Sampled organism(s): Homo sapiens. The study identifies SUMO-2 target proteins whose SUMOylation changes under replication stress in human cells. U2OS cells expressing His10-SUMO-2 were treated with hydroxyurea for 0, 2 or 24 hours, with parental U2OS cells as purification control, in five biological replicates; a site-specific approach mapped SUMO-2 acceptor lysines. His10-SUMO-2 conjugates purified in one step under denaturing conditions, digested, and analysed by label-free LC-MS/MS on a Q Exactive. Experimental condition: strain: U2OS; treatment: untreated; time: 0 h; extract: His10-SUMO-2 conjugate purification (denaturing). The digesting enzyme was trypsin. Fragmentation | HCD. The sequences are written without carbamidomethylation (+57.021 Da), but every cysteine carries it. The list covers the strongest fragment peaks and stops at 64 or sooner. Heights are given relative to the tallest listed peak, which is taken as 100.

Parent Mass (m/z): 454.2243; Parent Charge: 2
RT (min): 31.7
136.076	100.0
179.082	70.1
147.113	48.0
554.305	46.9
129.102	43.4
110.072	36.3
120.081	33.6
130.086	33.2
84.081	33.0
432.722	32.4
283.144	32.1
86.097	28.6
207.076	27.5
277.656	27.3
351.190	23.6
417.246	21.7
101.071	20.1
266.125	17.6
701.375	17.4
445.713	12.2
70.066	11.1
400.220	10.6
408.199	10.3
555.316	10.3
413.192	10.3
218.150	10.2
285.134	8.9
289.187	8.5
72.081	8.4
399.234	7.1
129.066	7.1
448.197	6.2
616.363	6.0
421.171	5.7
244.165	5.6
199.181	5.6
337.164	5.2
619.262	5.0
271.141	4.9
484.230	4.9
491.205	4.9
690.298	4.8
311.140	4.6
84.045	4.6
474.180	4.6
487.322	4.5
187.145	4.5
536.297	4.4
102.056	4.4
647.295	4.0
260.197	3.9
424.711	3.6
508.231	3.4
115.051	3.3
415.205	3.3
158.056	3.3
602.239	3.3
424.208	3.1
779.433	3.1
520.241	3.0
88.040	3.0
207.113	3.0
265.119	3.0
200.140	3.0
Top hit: [+43.0058]-YFHQAAK (99%)
Modified residues: carbamylation on the N-terminus
Calculated mass: 906.4348 Da
Mass error: -0.8 ppm
Explained intensity: 76%
Measured neutral mass: 906.434 Da
Order taken from the database: none
Fragment matches:
imm. Q-NH3: 84.05
imm. K-NH3: 84.08
imm. Q: 101.07
imm. H: 110.07
imm. F: 120.08
y1-H2O: 129.10
y1-NH3: 130.09
imm. Y: 136.08
y1: 147.11
a1: 179.08
y2-H2O: 200.14
b1: 207.08
y2: 218.15
internal HQ: 266.13
internal QAA: 271.14
y5++: 277.66
internal FH: 285.13
y3: 289.19
internal HQA: 337.16
y6++: 351.19
y4-H2O: 399.23
y4-NH3: 400.22
internal HQAA: 408.20
internal FHQ: 413.19
y4: 417.25
precursor-NH3++: 445.71
internal FHQA: 484.23
b3: 491.21
y5: 554.31
b4-NH3: 602.24
b4: 619.26
b5: 690.30
y6: 701.38